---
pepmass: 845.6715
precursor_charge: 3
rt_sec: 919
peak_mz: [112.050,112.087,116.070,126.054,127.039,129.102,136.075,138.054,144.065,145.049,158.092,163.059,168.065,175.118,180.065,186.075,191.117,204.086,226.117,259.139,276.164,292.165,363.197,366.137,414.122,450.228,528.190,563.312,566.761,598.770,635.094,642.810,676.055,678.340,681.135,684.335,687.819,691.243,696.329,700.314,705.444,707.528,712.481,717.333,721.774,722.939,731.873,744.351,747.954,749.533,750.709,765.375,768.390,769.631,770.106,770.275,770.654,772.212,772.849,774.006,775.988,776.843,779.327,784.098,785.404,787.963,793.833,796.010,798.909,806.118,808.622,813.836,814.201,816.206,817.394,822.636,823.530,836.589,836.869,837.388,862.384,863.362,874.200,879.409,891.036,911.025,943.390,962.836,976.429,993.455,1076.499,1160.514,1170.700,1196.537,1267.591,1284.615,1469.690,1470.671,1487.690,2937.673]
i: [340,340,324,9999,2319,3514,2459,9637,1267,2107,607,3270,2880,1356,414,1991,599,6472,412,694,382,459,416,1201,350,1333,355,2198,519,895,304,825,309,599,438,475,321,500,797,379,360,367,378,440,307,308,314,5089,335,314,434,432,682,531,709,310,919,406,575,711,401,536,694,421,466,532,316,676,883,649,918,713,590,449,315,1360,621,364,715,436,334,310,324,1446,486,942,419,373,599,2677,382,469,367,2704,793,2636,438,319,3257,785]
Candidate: N(HexNAc2Hex7)NSDISSTR at M+1 (probable)
Modified residues: an N-glycan of composition HexNAc2Hex7 on N1; Matched intensity: 38%; Backbone bonds with an ion: 8 of 8; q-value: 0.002; From protein: Immunoglobulin heavy constant mu (IGHM, P01871); Measured neutral mass: 2533.993 Da (M+1 peak)
Matched peaks: 112.087: imm(R-NH3), 138.054: HexNAc fragment oxonium, 144.065: HexNAc fragment oxonium, 158.092: y1-NH3, 168.065: HexNAc-2H2O oxonium, 175.118: y1, 186.075: HexNAc-H2O oxonium, 204.086: HexNAc oxonium, 259.139: y2-NH3, 276.164: y2, 363.197: y3, 366.137: HexHexNAc oxonium, 414.122: b4-NH3, 450.228: y4, 528.190: Hex2HexNAc oxonium, 563.312: y5, 598.770: Y1++, 678.340: y6, 700.314: Y2++, 765.375: y7, 862.384: y8-NH3, 879.409: y8, 943.390: Y5++, 993.455: Y0, 1196.537: Y1

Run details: Source species: Homo sapiens. Peptides were generated by digestion with trypsin. Analysis was carried out on Orbitrap Exploris 480.